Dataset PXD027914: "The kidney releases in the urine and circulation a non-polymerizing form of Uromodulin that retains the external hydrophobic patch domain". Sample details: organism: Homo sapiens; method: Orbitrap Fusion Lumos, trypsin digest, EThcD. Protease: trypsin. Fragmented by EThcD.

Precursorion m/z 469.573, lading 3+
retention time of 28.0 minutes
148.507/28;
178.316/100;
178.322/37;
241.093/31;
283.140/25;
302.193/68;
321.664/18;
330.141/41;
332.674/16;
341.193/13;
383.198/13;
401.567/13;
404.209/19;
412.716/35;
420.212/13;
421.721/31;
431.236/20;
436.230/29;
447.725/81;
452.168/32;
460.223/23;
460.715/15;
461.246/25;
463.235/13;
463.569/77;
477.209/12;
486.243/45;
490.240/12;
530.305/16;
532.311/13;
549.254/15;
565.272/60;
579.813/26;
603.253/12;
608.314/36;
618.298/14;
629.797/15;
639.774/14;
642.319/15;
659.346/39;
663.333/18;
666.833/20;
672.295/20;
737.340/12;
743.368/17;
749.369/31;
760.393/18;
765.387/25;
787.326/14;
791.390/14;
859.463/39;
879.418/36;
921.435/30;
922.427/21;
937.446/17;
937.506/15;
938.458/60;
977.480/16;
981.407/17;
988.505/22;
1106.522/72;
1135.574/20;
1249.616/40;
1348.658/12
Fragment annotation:
m/z 436.230: y3
m/z 565.272: y4
m/z 283.140: y4^2+
m/z 332.674: y5^2+
m/z 765.387: y6
m/z 383.198: y6^2+
m/z 420.212: z3
m/z 549.254: z4
m/z 749.369: z6
m/z 977.480: z8
m/z 1106.522: z9
m/z 642.319: b5
m/z 321.664: b5^2+
m/z 743.368: b6
m/z 421.721: b7^2+
m/z 486.243: b8^2+
m/z 302.193: c2
m/z 431.236: c3
m/z 530.305: c4
m/z 659.346: c5
m/z 760.393: c6
m/z 859.463: c7
m/z 988.505: c8
m/z 1135.574: c9
m/z 1249.616: c10
m/z 879.418: z7+H
m/z 412.716: b7-H2O^2+
m/z 463.569: prec-H2O^3+
Candidates:
1) QREVETVEFNR - secure
Mods: none | Molecular formula: C59H95N19O21 | Monoisotopic mass: 1405.6950 Da | Matched intensity: 49% | Bond coverage: 9 of 10 | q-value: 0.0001 | Neutral mass: 1405.697 Da | Residues whose order the peaks leave open: Q1-R2